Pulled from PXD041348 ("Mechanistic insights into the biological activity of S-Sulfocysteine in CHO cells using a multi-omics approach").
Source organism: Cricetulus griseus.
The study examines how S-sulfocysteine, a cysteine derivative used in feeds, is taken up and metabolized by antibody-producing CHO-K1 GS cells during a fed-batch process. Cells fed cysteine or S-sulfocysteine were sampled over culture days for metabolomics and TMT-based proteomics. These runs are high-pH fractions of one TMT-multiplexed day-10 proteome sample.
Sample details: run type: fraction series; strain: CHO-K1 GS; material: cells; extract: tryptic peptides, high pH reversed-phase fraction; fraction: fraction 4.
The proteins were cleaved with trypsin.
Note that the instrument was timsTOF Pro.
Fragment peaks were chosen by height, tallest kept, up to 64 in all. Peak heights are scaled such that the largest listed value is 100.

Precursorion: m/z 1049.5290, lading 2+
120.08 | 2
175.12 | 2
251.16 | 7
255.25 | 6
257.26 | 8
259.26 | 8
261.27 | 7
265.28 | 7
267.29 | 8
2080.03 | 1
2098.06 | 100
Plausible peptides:
- [TMTpro]-NYMAFLDSQTSTFIR (60%)
- other (40%)
Measured neutral mass: 2097.043 Da
Assigned peaks: y1 = 175.12, precursor = 2098.06, imm. F = 120.08